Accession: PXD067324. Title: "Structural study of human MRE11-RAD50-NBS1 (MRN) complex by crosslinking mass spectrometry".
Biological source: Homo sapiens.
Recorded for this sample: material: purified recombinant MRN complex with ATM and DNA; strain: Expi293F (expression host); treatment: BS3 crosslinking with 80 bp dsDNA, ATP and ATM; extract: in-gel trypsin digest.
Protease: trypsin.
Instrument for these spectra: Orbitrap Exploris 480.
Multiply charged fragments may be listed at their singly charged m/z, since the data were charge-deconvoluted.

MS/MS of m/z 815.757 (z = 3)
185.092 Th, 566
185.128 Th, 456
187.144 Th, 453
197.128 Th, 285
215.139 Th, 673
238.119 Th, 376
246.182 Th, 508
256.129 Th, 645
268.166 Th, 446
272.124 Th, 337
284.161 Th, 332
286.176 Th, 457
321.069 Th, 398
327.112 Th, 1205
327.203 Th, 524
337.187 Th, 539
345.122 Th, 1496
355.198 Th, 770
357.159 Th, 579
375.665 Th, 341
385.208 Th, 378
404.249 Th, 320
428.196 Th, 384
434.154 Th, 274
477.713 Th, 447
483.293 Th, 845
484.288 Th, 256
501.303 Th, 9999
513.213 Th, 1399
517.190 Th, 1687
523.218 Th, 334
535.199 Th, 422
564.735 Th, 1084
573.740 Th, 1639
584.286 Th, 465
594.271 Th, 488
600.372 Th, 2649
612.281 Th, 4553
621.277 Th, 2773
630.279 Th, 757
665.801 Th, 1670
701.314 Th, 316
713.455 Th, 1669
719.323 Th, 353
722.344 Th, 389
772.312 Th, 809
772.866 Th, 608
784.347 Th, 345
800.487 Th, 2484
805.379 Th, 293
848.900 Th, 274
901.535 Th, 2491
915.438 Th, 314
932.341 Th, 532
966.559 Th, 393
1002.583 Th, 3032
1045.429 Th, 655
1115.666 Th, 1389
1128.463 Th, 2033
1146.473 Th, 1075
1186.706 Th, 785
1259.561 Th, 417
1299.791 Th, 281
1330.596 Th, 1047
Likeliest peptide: PSC[+57.0215]PAVC[+57.0215]C[+57.0215]LTLALTTSIVPGTVK - 99%
Calculated mass: 2444.2477 Da
Intensity explained: 75%
Bonds covered: 18 of 22
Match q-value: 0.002
Protein: Serine-protein kinase ATM (ATM, Q13315)
Taxon: Homo sapiens
Measured neutral mass: 2444.249 Da
Interpreted peaks:
185.092 Th, 566 "b2"
185.128 Th, 456 "LA internal"
187.144 Th, 453 "LT-CO internal"
197.128 Th, 285 "VP internal"
215.139 Th, 673 "LT internal"
238.119 Th, 376 "PGT-H2O internal"
246.182 Th, 508 "y2"
256.129 Th, 645 "PGT internal"
268.166 Th, 446 "PAV internal"
272.124 Th, 337 "unknown"
284.161 Th, 332 "unknown"
286.176 Th, 457 "TLA internal"
321.069 Th, 398 "C[+57.0215]C[+57.0215] internal"
327.112 Th, 1205 "b3-H2O"
327.203 Th, 524 "unknown"
337.187 Th, 539 "unknown"
345.122 Th, 1496 "b3"
355.198 Th, 770 "VPGT internal"
357.159 Th, 579 "unknown"
375.665 Th, 341 "unknown"
385.208 Th, 378 "unknown"
404.249 Th, 320 "y4"
428.196 Th, 384 "C[+57.0215]PAV internal"
434.154 Th, 274 "C[+57.0215]C[+57.0215]L internal"
477.713 Th, 447 "unknown"
483.293 Th, 845 "y5-H2O"
484.288 Th, 256 "unknown"
501.303 Th, 9999 "y5"
513.213 Th, 1399 "b5"
517.190 Th, 1687 "unknown"
523.218 Th, 334 "unknown"
535.199 Th, 422 "C[+57.0215]C[+57.0215]LT internal"
564.735 Th, 1084 "unknown"
573.740 Th, 1639 "unknown"
584.286 Th, 465 "a6"
594.271 Th, 488 "b6-H2O"
600.372 Th, 2649 "y6"
612.281 Th, 4553 "b6"
621.277 Th, 2773 "unknown"
630.279 Th, 757 "unknown"
665.801 Th, 1670 "unknown"
701.314 Th, 316 "PAVC[+57.0215]C[+57.0215]L internal"
713.455 Th, 1669 "y7"
719.323 Th, 353 "unknown"
722.344 Th, 389 "unknown"
772.312 Th, 809 "b7"
772.866 Th, 608 "unknown"
784.347 Th, 345 "unknown"
800.487 Th, 2484 "y8"
805.379 Th, 293 "unknown"
848.900 Th, 274 "unknown"
901.535 Th, 2491 "y9"
915.438 Th, 314 "unknown"
932.341 Th, 532 "b8"
966.559 Th, 393 "unknown"
1002.583 Th, 3032 "y10"
1045.429 Th, 655 "b9"
1115.666 Th, 1389 "y11"
1128.463 Th, 2033 "b10-H2O"
1146.473 Th, 1075 "b10"
1186.706 Th, 785 "y12"
1259.561 Th, 417 "b11"
1299.791 Th, 281 "y13"
1330.596 Th, 1047 "b12"